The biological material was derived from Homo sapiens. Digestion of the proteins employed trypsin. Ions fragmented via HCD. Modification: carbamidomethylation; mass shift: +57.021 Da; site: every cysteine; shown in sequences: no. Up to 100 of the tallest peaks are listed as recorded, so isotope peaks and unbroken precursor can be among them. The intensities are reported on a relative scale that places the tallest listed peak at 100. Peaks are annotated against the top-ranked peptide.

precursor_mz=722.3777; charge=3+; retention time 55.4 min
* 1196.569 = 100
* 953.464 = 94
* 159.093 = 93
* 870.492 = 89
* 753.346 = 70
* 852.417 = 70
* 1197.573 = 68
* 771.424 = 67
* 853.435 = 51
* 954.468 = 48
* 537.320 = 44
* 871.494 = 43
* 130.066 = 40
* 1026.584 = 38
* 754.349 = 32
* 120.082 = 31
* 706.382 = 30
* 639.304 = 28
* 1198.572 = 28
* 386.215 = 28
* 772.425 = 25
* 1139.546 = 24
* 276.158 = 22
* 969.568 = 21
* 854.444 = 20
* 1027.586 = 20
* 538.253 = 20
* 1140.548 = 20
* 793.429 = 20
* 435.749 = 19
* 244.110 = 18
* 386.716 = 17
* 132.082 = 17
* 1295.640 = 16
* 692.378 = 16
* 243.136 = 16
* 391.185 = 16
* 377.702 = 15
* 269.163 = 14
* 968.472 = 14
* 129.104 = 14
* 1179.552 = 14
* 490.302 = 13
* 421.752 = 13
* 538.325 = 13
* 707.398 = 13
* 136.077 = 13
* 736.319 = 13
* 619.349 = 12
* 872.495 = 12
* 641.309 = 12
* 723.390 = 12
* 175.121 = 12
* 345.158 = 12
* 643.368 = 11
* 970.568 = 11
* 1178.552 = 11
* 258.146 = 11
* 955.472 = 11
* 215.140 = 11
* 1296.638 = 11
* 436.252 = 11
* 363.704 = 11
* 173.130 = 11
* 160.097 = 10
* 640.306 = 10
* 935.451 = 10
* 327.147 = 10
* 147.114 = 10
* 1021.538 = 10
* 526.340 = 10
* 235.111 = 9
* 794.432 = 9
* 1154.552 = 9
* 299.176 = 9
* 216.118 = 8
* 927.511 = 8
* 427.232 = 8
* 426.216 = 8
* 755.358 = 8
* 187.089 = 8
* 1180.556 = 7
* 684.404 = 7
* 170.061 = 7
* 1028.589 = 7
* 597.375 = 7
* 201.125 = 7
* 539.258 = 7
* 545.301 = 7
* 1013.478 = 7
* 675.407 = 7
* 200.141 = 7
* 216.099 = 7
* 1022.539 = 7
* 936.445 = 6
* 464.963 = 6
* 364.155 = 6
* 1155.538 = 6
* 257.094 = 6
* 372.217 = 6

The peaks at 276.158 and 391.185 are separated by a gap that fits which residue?
Peak-to-peak difference 115.027; matches aspartate (D), residue mass 115.027.

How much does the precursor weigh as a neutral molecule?
From (m/z − 1.00728) × 3 we get 2164.111 Da.

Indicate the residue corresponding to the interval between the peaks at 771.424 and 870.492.
The separation is 99.068, consistent with valine (V) at residue mass 99.068.

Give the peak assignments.
120.08 imm. F
129.10 y1-H2O
147.11 y1
159.09 imm. W
160.10 imm. W isotope
173.13 internal-TV-CO
187.09 y3-H2O²⁺
200.14 internal-AK
201.13 internal-TV
216.10 internal-NT
244.11 internal-GW
258.15 y2-H2O
276.16 y2
299.18 internal-GIQ
327.15 b3-H2O
345.16 b3
364.16 internal-TFD
377.70 b7-NH3²⁺
386.22 b7²⁺
386.72 b7²⁺ isotope
391.19 y3
427.23 b8-NH3²⁺
435.75 b8²⁺
436.25 b8²⁺ isotope
538.25 y4
539.26 y4 isotope
639.30 y5
640.31 y5 isotope
643.37 b6
736.32 y6-NH3
753.35 y6
754.35 y6 isotope
755.36 y6 2nd isotope
771.42 b7
772.43 b7 isotope
852.42 y7
870.49 b8
871.49 b8 isotope
872.50 b8 2nd isotope
935.45 y8-H2O
953.46 y8
954.47 y8 isotope
955.47 y8 2nd isotope
969.57 b9
970.57 b9 isotope
1026.58 b10
1027.59 b10 isotope
1028.59 b10 2nd isotope
1139.55 y9
1140.55 y9 isotope
1178.55 y10-H2O
1179.55 y10-NH3
1180.56 y10-NH3 isotope
1196.57 y10
1197.57 y10 isotope
1198.57 y10 2nd isotope
1295.64 y11
1296.64 y11 isotope

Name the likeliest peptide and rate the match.
WSAKGIQVVGWTVNTFDEK
Reliability: 0.99